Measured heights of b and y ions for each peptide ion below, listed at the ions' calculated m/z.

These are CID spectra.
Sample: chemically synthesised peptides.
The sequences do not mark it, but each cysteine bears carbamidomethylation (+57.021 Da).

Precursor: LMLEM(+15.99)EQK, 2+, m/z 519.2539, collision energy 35
<793.376, 100> y(6)
<245.132, 24> b(2)
<680.292, 19> y(5)
<487.258, 15> b(4)
<397.192, 13> y(6)^2+
<551.249, 7> y(4)
<891.395, 7> b(7)
<462.712, 6> y(7)^2+
<358.216, 5> b(3)
<924.417, 5> y(7)
<275.171, 3> y(2)
<763.336, 3> b(6)
<404.214, 2> y(3)
<634.294, 2> b(5)

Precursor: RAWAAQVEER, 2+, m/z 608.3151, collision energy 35
<912.469, 100> b(8)
<304.162, 56> y(2)
<1041.511, 32> b(9)
<1059.522, 19> y(9)
<783.426, 16> b(7)
<684.358, 14> b(6)
<988.485, 11> y(8)
<556.299, 6> b(5)
<731.368, 6> y(6)
<802.405, 6> y(7)
<175.119, 5> y(1)
<456.738, 3> b(8)^2+
<485.262, 3> b(4)
<414.225, 2> b(3)
<532.273, 2> y(4)
<660.331, 2> y(5)
<228.146, 1> b(2)
<392.217, 1> b(7)^2+
<433.204, 1> y(3)
<494.746, 1> y(8)^2+

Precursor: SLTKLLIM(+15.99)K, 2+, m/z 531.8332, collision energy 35
<431.775, 100> y(7)^2+
<633.400, 62> y(5)
<862.543, 46> y(7)
<520.316, 35> y(4)
<761.495, 27> y(6)
<294.148, 23> y(2)
<407.232, 23> y(3)
<769.518, 23> b(7)
<656.434, 19> b(6)
<916.554, 19> b(8)
<201.123, 15> b(2)
<543.350, 15> b(5)
<302.171, 12> b(3)
<488.317, 12> y(8)^2+
<381.251, 8> y(6)^2+
<430.266, 8> b(4)

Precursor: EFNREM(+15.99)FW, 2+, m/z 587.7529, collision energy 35
<205.097, 100> y(1)
<970.409, 96> b(7)
<352.166, 81> y(2)
<547.262, 69> b(4)
<485.708, 40> b(7)^2+
<823.340, 37> b(6)
<499.201, 21> y(3)
<676.305, 13> b(5)
<898.388, 13> y(6)
<523.232, 11> y(7)^2+
<628.244, 10> y(4)
<784.345, 10> y(5)
<412.174, 6> b(6)^2+
<277.118, 5> b(2)
<338.656, 5> b(5)^2+
<391.161, 5> b(3)
<449.697, 5> y(6)^2+
<1045.456, 2> y(7)
<274.135, 1> b(4)^2+

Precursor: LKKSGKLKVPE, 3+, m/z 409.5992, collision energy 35
<557.353, 100> y(10)^2+
<493.306, 99> y(9)^2+
<491.842, 81> b(9)^2+
<245.113, 72> y(2)
<540.369, 29> b(10)^2+
<321.719, 27> b(6)^2+
<585.361, 17> y(5)
<242.186, 16> b(2)
<429.258, 13> y(8)^2+
<472.277, 12> y(4)
<344.182, 10> y(3)
<442.308, 10> b(8)^2+
<370.281, 7> b(3)
<378.261, 7> b(7)^2+
<148.060, 6> y(1)
<514.335, 6> b(5)
<642.430, 6> b(6)
<457.313, 5> b(4)
<857.509, 5> y(8)
<385.742, 4> y(7)^2+
<293.184, 3> y(5)^2+
<357.231, 3> y(6)^2+
<185.644, 2> b(3)^2+
<257.671, 2> b(5)^2+
<770.477, 2> y(7)
<755.514, 1> b(7)

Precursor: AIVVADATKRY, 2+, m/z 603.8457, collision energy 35
<511.785, 100> y(9)^2+
<824.426, 89> y(7)
<753.389, 53> y(6)
<923.495, 50> y(8)
<462.251, 47> y(8)^2+
<638.362, 40> y(5)
<284.197, 28> b(3)
<1022.563, 25> y(9)
<513.309, 23> b(10)^2+
<412.717, 15> y(7)^2+
<567.325, 15> y(4)
<185.128, 11> b(2)
<568.327, 11> y(10)^2+
<338.182, 10> y(2)
<383.265, 10> b(4)
<466.277, 7> y(3)
<569.329, 7> b(6)
<454.302, 6> b(5)
<319.685, 4> y(5)^2+
<377.198, 4> y(6)^2+
<640.366, 3> b(7)
<741.414, 3> b(8)
<1025.610, 3> b(10)

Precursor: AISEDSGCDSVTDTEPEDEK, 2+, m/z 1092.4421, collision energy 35
<617.278, 100> y(5)
<1063.443, 72> y(9)
<1567.606, 52> b(15)
<1000.381, 33> y(18)^2+
<962.395, 32> y(8)
<847.368, 26> y(7)
<1249.543, 21> y(11)
<746.320, 20> y(6)
<1121.442, 18> b(11)
<935.341, 15> b(9)
<1337.516, 15> b(13)
<1364.570, 13> y(12)
<1438.564, 13> b(14)
<1581.622, 12> y(14)
<1162.511, 11> y(10)
<1222.489, 11> b(12)
<1668.654, 11> y(15)
<1908.729, 7> b(18)
<956.865, 6> y(17)^2+
<1524.601, 6> y(13)
<391.182, 5> y(3)
<1783.681, 5> y(16)
<820.314, 4> b(8)
<1022.373, 4> b(10)
<516.230, 3> b(5)
<892.344, 3> y(16)^2+
<1793.702, 3> b(17)
<520.225, 2> y(4)
<581.759, 2> y(10)^2+
<603.262, 2> b(6)
<834.831, 2> y(15)^2+
<660.284, 1> b(7)

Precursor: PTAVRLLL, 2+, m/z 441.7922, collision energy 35
<376.245, 100> b(7)^2+
<684.477, 85> y(6)
<785.524, 32> y(7)
<199.108, 24> b(2)
<613.440, 20> y(5)
<751.482, 17> b(7)
<638.398, 12> b(6)
<514.371, 11> y(4)
<319.703, 10> b(6)^2+
<369.213, 10> b(4)
<245.186, 8> y(2)
<525.314, 6> b(5)
<270.145, 5> b(3)
<132.102, 4> y(1)
<263.161, 4> b(5)^2+
<358.270, 3> y(3)
<393.266, 3> y(7)^2+
<342.742, 2> y(6)^2+
<307.223, 1> y(5)^2+